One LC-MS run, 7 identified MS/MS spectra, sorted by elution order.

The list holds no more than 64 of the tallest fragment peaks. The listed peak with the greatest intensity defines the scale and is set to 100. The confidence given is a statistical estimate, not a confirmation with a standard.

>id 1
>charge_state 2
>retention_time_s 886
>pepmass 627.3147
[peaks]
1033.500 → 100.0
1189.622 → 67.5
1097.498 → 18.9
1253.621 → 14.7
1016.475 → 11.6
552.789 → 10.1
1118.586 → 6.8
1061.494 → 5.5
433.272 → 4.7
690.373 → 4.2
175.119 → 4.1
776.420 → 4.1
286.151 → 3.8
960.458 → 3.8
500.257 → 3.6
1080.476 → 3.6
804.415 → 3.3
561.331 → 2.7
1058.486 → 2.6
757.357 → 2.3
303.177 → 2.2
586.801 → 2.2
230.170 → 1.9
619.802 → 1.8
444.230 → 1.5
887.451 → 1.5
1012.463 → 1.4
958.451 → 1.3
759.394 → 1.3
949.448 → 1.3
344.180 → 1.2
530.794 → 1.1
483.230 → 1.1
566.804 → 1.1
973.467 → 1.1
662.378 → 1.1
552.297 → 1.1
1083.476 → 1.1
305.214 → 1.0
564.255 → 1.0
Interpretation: [+304.2071]-QQENM[+15.9949]QR
Probability correct: 0.90
Close rivals: none found
Precursor error: -0.5 ppm | Share of listed intensity explained: 20% | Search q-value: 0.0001 | From protein: Eukaryotic translation initiation factor 3 subunit H (Eif3h, Q91WK2)
Labelled peaks: y1 (175.119); y2-17 (286.151); y2 (303.177); intact tag (305.214); b1 (433.272); y4-64 (500.257); b2 (561.331); y4 (564.255); a3 (662.378); b3 (690.373); y6-64 (757.357); a4 (776.420); b4 (804.415); b5-64 (887.451); b6-18 (1061.494); p (1253.621)

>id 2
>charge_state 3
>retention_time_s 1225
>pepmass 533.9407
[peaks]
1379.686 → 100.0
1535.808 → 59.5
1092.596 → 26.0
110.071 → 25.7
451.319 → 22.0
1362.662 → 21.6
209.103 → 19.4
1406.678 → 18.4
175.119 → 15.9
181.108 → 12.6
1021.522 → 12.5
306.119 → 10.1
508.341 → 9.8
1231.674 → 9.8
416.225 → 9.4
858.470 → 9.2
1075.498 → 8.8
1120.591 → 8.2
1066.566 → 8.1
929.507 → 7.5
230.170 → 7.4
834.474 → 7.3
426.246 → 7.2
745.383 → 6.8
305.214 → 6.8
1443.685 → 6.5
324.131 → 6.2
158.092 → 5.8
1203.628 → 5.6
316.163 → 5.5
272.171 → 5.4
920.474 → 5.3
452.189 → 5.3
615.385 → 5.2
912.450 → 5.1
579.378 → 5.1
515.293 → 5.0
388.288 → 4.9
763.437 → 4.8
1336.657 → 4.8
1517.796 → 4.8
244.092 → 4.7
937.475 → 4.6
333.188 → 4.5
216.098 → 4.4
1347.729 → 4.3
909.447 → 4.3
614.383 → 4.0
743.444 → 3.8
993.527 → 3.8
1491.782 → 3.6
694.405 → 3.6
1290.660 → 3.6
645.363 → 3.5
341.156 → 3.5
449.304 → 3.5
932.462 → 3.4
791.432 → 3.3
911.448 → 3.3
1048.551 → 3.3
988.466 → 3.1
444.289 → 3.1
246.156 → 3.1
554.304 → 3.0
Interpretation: [+304.2071]-RSNEETVM[+15.9949]SAR
Probability correct: 0.90
Close rivals: none found
Precursor error: -0.3 ppm | Share of listed intensity explained: 25% | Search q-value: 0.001 | From protein: Nuclear speckle splicing regulatory protein 1 (Nsrp1, Q5NCR9)
Labelled peaks: y1-17 (158.092); y1 (175.119); y2 (246.156); intact tag (305.214); y3-17 (316.163); y3 (333.188); y4-64 (416.225); y5-64 (515.293); b3-17 (645.363); y7-64 (745.383); a4 (763.437); b4 (791.432); b5 (920.474); y9-64 (988.466); a6 (993.527); b6 (1021.522); y10-64 (1075.498); a7 (1092.596); b7 (1120.591); b8-64 (1203.628); b9-64 (1290.660); b9-18 (1336.657)

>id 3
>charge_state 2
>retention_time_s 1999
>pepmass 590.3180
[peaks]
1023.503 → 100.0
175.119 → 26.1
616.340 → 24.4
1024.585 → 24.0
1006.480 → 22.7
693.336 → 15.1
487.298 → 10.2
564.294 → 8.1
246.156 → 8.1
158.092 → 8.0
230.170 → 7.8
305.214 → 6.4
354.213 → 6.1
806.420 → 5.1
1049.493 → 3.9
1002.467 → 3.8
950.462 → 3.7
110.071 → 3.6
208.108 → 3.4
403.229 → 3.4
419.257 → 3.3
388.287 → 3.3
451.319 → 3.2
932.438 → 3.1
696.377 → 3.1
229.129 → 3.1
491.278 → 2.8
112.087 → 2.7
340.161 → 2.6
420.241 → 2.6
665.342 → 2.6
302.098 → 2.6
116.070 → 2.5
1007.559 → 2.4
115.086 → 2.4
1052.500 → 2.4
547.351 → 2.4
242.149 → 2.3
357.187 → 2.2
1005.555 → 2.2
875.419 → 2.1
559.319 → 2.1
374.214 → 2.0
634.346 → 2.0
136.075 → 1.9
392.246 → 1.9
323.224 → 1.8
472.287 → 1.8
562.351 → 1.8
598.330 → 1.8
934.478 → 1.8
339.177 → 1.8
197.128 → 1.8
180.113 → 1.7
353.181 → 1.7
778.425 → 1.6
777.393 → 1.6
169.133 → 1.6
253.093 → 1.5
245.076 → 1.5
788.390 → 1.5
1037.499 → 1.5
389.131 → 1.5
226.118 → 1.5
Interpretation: [+304.2071]-SGDELQAR
Probability correct: 0.99
Close rivals: none found
Precursor error: -0.1 ppm | Share of listed intensity explained: 35% | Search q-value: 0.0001
Labelled peaks: R-17 immonium (112.087); y1-17 (158.092); y1 (175.119); y2-17 (229.129); y2 (246.156); internal GDE (302.098); intact tag (305.214); y3-17 (357.187); y3 (374.214); b1 (392.246); y4 (487.298); b3 (564.294); y5-18 (598.330); y5 (616.340); a4 (665.342); b4 (693.336); a5 (778.425); y7 (788.390); b5 (806.420); b6 (934.478)

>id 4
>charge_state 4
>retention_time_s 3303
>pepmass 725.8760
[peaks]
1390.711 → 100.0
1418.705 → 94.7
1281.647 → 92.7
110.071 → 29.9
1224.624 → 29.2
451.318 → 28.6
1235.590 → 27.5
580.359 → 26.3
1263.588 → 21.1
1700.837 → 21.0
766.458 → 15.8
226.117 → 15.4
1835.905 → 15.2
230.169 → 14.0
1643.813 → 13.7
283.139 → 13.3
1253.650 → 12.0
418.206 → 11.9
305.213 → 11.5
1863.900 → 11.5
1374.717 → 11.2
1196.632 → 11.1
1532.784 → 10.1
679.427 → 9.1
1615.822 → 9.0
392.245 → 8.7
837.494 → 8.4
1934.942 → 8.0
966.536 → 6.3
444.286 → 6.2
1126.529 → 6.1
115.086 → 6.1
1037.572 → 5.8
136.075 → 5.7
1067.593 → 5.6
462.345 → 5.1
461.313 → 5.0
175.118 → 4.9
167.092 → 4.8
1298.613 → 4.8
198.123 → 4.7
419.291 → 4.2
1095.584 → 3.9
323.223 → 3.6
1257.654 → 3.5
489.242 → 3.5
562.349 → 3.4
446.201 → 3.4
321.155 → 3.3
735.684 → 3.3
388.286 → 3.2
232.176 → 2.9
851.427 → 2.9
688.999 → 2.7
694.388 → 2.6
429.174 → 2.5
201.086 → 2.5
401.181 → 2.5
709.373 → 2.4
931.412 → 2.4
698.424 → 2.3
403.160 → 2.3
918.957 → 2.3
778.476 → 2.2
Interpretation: [+304.2071]-RPPYGGYEGHPQGYAEASVEK[+304.2071]
Probability correct: 0.99
Close rivals: none found
Precursor error: -0.0 ppm | Share of listed intensity explained: 76% | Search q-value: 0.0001 | From protein: Tensin-2 (Tns2, Q8CGB6)
Labelled peaks: H immonium (110.071); Y immonium (136.075); internal PQ-28 (198.123); internal AE (201.086); internal PQ (226.117); internal PQG (283.139); intact tag (305.213); internal PQGY (446.201); y1 (451.318); b1 (461.313); y2-18 (562.349); y2 (580.359); y3 (679.427); y4 (766.458); y5 (837.494); y6 (966.536); y7 (1037.572); a7 (1067.593); b7 (1095.584); a8 (1196.632); b8 (1224.624); a9 (1253.650); y9 (1257.654); b9 (1281.647); a10 (1390.711); b10 (1418.705); a12 (1615.822); b12 (1643.813); b13 (1700.837); a14 (1835.905); b14 (1863.900); b15 (1934.942)

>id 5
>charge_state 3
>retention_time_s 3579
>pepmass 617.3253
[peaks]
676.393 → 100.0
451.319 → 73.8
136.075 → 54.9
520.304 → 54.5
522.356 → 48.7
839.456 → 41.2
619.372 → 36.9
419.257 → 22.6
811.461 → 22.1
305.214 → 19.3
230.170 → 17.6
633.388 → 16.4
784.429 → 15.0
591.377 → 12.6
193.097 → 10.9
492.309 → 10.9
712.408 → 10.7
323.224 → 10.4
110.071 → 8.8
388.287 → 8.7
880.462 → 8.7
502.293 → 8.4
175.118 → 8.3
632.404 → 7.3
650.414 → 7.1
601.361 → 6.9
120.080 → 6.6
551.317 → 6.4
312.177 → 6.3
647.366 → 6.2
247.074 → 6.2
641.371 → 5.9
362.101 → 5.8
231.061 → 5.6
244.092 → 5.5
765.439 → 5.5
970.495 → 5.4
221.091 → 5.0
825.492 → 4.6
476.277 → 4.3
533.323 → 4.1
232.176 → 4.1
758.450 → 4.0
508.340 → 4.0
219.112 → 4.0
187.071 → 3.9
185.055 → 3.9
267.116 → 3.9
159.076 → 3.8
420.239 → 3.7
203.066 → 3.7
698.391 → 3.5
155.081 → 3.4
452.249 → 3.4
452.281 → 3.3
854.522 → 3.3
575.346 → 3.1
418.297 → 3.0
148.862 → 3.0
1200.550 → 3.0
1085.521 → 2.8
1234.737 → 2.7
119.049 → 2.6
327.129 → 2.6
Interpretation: [+304.2071]-NTVGYMDDQAK[+304.2071]
Probability correct: 0.99
Close rivals: none found
Precursor error: +0.2 ppm | Share of listed intensity explained: 76% | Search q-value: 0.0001 | From protein: Collagen alpha-2(V) chain (Col5a2, Q3U962)
Labelled peaks: Y immonium (136.075); internal GY-28 (193.097); internal DD-28 (203.066); internal GY (221.091); internal DD (231.061); internal DQ (244.092); internal MD (247.074); intact tag (305.214); internal MDD (362.101); b1 (419.257); y1 (451.319); a2 (492.309); b2-18 (502.293); b2 (520.304); y2 (522.356); a3 (591.377); b3-18 (601.361); b3 (619.372); y3-18 (632.404); y3-17 (633.388); y3 (650.414); b4 (676.393); y4 (765.439); a5 (811.461); b5 (839.456); y5 (880.462); b6 (970.495); b7 (1085.521); b8 (1200.550)

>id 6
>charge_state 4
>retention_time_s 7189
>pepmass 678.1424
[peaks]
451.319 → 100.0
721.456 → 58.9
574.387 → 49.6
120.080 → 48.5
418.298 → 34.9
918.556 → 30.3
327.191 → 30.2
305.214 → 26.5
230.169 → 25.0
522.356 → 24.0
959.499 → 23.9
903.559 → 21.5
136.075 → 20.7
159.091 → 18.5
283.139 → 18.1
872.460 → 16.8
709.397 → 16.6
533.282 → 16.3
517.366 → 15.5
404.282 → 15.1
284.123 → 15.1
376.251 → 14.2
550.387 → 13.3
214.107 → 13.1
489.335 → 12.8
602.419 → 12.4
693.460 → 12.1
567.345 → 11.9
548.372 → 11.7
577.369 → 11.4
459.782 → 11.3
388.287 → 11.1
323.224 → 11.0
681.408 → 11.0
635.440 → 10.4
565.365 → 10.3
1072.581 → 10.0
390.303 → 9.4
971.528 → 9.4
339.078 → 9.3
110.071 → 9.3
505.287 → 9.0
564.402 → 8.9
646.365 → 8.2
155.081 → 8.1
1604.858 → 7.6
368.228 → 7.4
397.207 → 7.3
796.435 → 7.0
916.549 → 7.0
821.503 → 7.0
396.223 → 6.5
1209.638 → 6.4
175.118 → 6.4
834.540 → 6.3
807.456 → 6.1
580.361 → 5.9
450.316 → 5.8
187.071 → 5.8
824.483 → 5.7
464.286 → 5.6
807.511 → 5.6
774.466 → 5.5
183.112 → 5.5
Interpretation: [+304.2071]-LVGFISAIPANIHIYDTEK[+304.2071]
Probability correct: 0.99
Close rivals: none found
Precursor error: +0.2 ppm | Share of listed intensity explained: 53% | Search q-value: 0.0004 | From protein: Glycylpeptide N-tetradecanoyltransferase 1 (Nmt1, O70310)
Labelled peaks: H immonium (110.071); F immonium (120.080); Y immonium (136.075); internal PAN (283.139); intact tag (305.214); a1 (390.303); internal IPAN (396.223); b1 (418.298); y1 (451.319); b2 (517.366); internal PANIH (533.282); b3 (574.387); y2 (580.361); internal PANIHI (646.365); y3 (681.408); a4 (693.460); b4 (721.456); y4 (796.435); b5 (834.540); b6-18 (903.559); y5 (959.499); y6 (1072.581); y7 (1209.638); y11 (1604.858)

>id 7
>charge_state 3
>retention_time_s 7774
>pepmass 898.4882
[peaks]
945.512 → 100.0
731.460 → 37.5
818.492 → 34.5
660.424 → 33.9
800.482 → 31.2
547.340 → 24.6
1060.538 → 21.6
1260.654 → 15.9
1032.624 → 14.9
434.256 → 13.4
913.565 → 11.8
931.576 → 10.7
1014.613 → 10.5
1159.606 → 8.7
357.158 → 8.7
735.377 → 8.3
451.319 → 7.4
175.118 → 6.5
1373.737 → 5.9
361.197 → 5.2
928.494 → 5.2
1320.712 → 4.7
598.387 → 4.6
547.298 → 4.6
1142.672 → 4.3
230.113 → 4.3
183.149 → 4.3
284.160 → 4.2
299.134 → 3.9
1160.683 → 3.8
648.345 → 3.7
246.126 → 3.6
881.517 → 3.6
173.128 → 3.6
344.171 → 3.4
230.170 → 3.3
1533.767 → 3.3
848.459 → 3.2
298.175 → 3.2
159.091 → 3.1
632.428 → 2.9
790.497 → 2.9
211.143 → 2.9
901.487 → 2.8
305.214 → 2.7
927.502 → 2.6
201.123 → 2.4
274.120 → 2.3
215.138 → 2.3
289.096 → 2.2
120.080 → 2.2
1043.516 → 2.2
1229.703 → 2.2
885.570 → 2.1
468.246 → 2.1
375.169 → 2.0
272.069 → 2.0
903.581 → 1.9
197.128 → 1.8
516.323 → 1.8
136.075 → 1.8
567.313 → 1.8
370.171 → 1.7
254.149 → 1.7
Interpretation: [+304.2071]-ELLASLTQC[+57.0215]LTVDPLSTSVWR
Probability correct: 0.99
Close rivals: none found
Precursor error: -0.1 ppm | Share of listed intensity explained: 91% | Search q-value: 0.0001 | From protein: Transmembrane protein 214 (Tmem214, Q8BM55)
Labelled peaks: W immonium (159.091); internal SL-28 (173.128); y1 (175.118); internal PL-28 (183.149); internal LT-18 (197.128); internal SL (201.123); internal PL (211.143); internal LT (215.138); internal TQ (230.113); internal C[+57.0215]L-28 (246.126); internal C[+57.0215]L (274.120); internal QC[+57.0215] (289.096); internal PLS (298.175); intact tag (305.214); y2-17 (344.171); internal C[+57.0215]LT-18 (357.158); y2 (361.197); internal C[+57.0215]LT (375.169); b1 (434.256); y4 (547.298); b2 (547.340); a3 (632.428); y5 (648.345); b3 (660.424); b4 (731.460); y6 (735.377); a5 (790.497); b5-18 (800.482); b5 (818.492); y7 (848.459); a6 (903.581); b6-18 (913.565); y8-18 (927.502); y8-17 (928.494); b6 (931.576); y8 (945.512); b7-18 (1014.613); b7 (1032.624); y9-17 (1043.516); y9 (1060.538); b8-18 (1142.672); y10 (1159.606); b8 (1160.683); y11 (1260.654); b9 (1320.712); y12 (1373.737); y13 (1533.767)

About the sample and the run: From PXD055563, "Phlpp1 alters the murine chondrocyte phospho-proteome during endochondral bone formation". The sample was obtained from Mus musculus. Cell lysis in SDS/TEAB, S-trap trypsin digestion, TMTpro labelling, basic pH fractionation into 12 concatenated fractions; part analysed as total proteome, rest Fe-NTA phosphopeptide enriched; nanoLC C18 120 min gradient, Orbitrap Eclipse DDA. Experimental condition: material: chondrocytes; extract: total protein (unenriched); fraction: 11. Protease used: trypsin.